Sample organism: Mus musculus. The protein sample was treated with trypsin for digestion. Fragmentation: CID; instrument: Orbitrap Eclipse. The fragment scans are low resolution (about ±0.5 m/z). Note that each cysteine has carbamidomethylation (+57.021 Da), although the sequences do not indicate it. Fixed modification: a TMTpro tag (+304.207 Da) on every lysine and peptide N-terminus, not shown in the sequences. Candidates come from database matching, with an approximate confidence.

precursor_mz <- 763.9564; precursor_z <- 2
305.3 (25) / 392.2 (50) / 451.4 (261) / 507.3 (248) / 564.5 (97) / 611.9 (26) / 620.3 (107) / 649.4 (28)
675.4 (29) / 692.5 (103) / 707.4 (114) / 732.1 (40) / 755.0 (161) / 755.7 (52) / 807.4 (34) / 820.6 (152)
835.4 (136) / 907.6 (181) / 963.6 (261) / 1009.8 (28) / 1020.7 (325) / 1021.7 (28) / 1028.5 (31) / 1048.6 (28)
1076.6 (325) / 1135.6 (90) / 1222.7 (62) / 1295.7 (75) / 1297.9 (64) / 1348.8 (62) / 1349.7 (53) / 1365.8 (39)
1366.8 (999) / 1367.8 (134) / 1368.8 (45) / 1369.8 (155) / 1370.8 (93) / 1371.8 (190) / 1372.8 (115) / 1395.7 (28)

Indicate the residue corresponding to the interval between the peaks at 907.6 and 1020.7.
The peaks are 113.1 apart, matching leucine or isoleucine (L/I) with residue mass 113.1.

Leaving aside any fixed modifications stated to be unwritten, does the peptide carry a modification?
No reportable modification.

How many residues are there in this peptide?
9 residues long.

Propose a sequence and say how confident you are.
SDLSGAQIK
Certainty: 99%

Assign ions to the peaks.
b(1) at 392.2 | y(1) at 451.4 | b(2) at 507.3 | y(2) at 564.5 | b(3) at 620.3 | y(3)-NH3 at 675.4 | y(3) at 692.5 | b(4) at 707.4 | parent-H2O++ at 755.0 | a(6) at 807.4 | y(5) at 820.6 | b(6) at 835.4 | y(6) at 907.6 | b(7) at 963.6 | y(7) at 1020.7 | y(7) 13C at 1021.7 | a(8) at 1048.6 | b(8) at 1076.6 | y(8) at 1135.6

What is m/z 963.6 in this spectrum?
What appears at m/z 963.6 is b(7), namely the first 7 residues (SDLSGAQ), charge 1+.